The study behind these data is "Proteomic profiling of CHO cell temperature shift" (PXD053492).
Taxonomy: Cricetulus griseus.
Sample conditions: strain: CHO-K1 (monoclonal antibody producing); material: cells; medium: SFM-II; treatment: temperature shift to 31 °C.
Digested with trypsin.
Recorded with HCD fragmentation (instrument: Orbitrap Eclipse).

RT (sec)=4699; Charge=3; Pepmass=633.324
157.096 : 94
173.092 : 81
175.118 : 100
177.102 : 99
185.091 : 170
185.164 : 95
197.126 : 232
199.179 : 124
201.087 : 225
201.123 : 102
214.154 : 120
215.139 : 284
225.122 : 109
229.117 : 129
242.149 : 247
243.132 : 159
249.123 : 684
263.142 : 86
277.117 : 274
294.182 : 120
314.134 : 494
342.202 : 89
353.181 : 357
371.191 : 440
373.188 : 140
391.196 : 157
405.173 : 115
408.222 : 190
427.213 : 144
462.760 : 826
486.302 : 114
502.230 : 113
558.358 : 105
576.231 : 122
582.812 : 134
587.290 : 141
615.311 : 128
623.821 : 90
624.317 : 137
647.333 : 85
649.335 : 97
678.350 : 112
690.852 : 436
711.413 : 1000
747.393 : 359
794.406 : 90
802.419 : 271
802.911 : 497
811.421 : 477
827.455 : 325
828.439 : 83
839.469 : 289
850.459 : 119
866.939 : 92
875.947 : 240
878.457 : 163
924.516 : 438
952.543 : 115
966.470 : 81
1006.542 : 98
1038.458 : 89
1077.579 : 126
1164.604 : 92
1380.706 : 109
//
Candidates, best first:
- FEQLSESAKEELVNFK [90%]
Mods: none | Elemental formula: C85H132N20O29 | Explained intensity: 44% | Residues whose order the peaks leave open: E10-V13, F15-K16
Labelled peaks:
y(2): 294.18
y(3): 408.22
y(7): 878.46
y(8): 1006.54
y(9): 1077.58
y(10): 1164.60
y(10)²⁺: 582.81
y(11)²⁺: 647.33
y(12): 1380.71
y(12)²⁺: 690.85
y(13)²⁺: 747.39
y(14)²⁺: 811.42
y(15)²⁺: 875.95
b(2): 277.12
b(3): 405.17
y(3)-NH3: 391.20
y(14)-H2O²⁺: 802.42
y(14)-NH3²⁺: 802.91
y(15)-H2O²⁺: 866.94
b(5)-H2O: 587.29
b(9)-NH3²⁺: 502.23
a(2): 249.12
int ELV: 342.20
int EQL-H2O: 353.18
int EQL: 371.19